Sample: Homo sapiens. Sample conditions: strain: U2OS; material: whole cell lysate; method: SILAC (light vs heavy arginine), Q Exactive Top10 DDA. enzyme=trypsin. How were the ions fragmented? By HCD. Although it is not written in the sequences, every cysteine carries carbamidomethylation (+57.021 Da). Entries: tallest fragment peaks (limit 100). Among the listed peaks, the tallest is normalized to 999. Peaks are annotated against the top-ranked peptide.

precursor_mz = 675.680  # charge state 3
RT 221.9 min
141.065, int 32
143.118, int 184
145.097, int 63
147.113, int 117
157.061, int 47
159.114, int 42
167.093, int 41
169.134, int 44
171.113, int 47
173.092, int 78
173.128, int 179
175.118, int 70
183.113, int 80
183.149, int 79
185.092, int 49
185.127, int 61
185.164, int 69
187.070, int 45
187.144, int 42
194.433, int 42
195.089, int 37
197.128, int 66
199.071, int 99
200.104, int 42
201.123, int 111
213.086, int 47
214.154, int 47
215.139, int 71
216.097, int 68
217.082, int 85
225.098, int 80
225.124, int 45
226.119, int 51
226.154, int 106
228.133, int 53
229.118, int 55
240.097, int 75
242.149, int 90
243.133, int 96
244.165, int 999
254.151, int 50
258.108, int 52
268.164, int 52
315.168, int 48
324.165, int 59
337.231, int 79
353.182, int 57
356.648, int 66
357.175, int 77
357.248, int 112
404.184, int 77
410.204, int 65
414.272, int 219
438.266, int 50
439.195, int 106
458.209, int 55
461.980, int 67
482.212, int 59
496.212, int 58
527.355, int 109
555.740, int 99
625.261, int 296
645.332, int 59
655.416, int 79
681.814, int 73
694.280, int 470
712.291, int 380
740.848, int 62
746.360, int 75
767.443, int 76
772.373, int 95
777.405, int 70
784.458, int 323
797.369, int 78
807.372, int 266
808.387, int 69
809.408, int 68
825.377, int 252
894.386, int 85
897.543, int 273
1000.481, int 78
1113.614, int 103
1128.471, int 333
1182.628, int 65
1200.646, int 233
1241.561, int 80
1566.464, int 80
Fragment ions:
147.113: y(1)
244.165: y(2)
357.248: y(3)
414.272: y(4)
527.355: y(5)
655.416: y(6)
784.458: y(7)
897.543: y(8)
1113.614: y(10)
1200.646: y(11)
225.098: b(2)
324.165: b(3)
439.195: b(4)
496.212: b(5)
625.261: b(6)
712.291: b(7)
356.648: b(7)^2
825.377: b(8)
1128.471: b(11)
1241.561: b(12)
226.154: y(2)-18
1182.628: y(11)-18
694.280: b(7)-18
807.372: b(8)-18
404.184: b(8)-18^2
894.386: b(9)-18
555.740: b(11)-18^2
797.369: b(15)-18^2
143.118: internal-LG-28
171.113: internal-LG
173.128: internal-SL-28
183.113: internal-SL-18
187.070: internal-GE
199.071: internal-ES-18
201.123: internal-SL
214.154: internal-QL-28
215.139: internal-EL-28
217.082: internal-ES
225.124: internal-EL-18
242.149: internal-QL
243.133: internal-EL
258.108: internal-Q[+0.9840]Q
268.164: internal-GLP
Call: HSVDGESLSSELQ[+0.9840]QLGLPK - moderate; else HSVDGESLSSELQQ[+0.9840]LGLPK - very low
The site of the modification is ambiguous.
From protein: COMM domain-containing protein 4 (COMMD4, Q9H0A8)
Position in protein: 82-100
Taxon: Homo sapiens
Precursor neutral mass: 2024.018 Da